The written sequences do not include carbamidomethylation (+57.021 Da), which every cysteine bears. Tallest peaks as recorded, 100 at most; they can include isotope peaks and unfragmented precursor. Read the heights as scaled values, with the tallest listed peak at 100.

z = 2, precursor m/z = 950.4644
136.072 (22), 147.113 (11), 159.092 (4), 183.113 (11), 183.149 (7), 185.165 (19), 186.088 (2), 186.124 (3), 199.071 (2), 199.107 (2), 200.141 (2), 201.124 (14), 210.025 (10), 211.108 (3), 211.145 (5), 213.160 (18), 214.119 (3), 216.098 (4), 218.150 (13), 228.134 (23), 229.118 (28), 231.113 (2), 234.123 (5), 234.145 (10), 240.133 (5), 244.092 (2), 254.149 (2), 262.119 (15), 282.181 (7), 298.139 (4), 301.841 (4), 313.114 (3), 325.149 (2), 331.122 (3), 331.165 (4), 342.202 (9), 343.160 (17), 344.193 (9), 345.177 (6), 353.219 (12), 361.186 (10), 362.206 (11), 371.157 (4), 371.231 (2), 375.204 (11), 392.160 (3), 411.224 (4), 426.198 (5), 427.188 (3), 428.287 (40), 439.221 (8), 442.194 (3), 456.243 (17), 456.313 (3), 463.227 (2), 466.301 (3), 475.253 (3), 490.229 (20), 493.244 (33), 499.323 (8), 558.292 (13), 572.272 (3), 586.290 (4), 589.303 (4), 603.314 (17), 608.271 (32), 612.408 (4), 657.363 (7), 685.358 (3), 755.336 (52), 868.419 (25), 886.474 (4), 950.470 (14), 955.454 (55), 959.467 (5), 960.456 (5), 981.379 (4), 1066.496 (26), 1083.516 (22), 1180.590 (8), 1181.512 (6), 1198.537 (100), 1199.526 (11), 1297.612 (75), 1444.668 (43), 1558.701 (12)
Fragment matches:
147.113 → y1
234.145 → y2
362.206 → y3
493.244 → y4
608.271 → y5
755.336 → y6
868.419 → y7
955.454 → y8
1083.516 → y9
1198.537 → y10
1297.612 → y11
1444.668 → y12
1558.701 → y13
229.118 → b2
342.202 → b3
456.243 → b4
603.314 → b5
344.193 → y3-H2O
345.177 → y3-NH3
1066.496 → y9-NH3
1181.512 → y10-NH3
211.108 → b2-H2O
439.221 → b4-NH3
586.290 → b5-NH3
685.358 → b6-NH3
201.124 → a2
200.141 → int(LN-CO)
216.098 → int(QS)
228.134 → int(LN)
234.123 → int(NF-CO)
244.092 → int(DQ)
262.119 → int(NF)
313.114 → int(DQS-H2O)
331.122 → int(DQS)
343.160 → int(DLN)
361.186 → int(NFV)
375.204 → int(LNF)
490.229 → int(DLNF)
Peptide: LDLNFVDQSIFDMQSK
Certainty: 0.99
Alternatives: none in contention
Formula: C84H130N20O28S; Intensity explained: 69%; Bonds covered: 14 of 15; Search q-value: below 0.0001; Protein: Glutaminase GtaA (SMACR_06286, A0A8S8ZZ04); Protein positions: 580-595; Protein's organism: Sordaria macrospora; Specificity: one end was not made by the enzyme; Residues whose order the peaks leave open: L1-D2

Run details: Sample from Sordaria macrospora. Sample details: strain: R19027 (wild type); genotype: wild type; genome: PRJNA391581; material: mycelium; time: 7 days; medium: BMM liquid medium; method: trypsin digestion, pH 8. Proteins were cut into peptides with trypsin.